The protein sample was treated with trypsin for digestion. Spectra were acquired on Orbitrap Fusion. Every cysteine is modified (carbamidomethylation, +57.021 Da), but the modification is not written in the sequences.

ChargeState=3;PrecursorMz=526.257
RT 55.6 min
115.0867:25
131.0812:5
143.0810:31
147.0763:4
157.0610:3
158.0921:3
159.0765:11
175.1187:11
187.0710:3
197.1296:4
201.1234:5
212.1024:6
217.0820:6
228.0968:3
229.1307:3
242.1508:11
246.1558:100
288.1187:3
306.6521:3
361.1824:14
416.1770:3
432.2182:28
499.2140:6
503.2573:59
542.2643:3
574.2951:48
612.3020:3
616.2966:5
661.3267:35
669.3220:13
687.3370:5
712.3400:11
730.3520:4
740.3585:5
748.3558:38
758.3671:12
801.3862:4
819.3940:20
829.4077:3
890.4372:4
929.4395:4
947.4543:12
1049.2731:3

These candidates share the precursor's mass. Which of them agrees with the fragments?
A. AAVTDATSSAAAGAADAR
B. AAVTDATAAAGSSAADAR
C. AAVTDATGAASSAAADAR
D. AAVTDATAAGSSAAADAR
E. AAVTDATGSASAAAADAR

C

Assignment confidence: 99%
Fragment annotation:
  115.0867 a2
  131.0812 internal TG-CO
  143.0810 b2
  158.0921 y1-NH3
  159.0765 internal TG
  175.1187 y1
  187.0710 internal DA
  201.1234 internal VT
  217.0820 internal TD
  229.1307 y2-NH3
  242.1508 b3
  246.1558 y2
  288.1187 internal TDA
  361.1824 y3
  432.2182 y4
  503.2573 y5
  574.2951 y6
  612.3020 b7-H2O
  661.3267 y7
  669.3220 b8-H2O
  687.3370 b8
  730.3520 y8-H2O
  740.3585 b9-H2O
  748.3558 y8
  758.3671 b9
  801.3862 y9-H2O
  819.3940 y9
  829.4077 b10
  890.4372 y10
  929.4395 y11-H2O
  947.4543 y11